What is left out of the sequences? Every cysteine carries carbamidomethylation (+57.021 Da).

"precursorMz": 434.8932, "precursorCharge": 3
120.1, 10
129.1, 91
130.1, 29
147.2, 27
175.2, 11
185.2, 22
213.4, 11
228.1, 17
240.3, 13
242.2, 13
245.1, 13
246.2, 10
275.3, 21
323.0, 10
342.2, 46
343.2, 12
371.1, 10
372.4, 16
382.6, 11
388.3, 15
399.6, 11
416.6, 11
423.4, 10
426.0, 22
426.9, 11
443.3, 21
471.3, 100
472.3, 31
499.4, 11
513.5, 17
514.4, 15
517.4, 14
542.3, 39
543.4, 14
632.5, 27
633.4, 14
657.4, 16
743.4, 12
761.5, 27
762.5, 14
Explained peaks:
y1: 147.2
y2: 275.3
y3: 388.3
y4: 517.4
y5: 632.5
y6: 761.5
b3: 342.2
b4: 471.3
b5: 542.3
y6-H2O: 743.4
a4: 443.3
a1 or y1-H2O: 129.1
b4 iso1: 472.3
b5 iso1: 543.4
y5 iso1: 633.4
y6 iso1: 762.5
Interpretation: RANEAEDELKK
Match confidence: 99%
Alternative assignments: none close
Chemical formula: C53H91N17O21 | Theoretical neutral mass: 1301.6575 Da | Mass error: +0.2 ppm | Intensity explained: 61% | Cleavages seen: 8 of 10 | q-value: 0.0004 | Observed mass: 1301.658 Da | Residues whose order the peaks leave open: R1-N3

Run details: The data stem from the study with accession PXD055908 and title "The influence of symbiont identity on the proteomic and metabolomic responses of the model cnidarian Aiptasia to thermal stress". The sample comes from Exaiptasia diaphana. Recorded for this sample: material: host tissue fraction (symbionts removed). The sample was digested using trypsin. Precursors were fragmented using HCD; instrument: Orbitrap Fusion Lumos. MS2 resolution: low (0.5 m/z tolerance).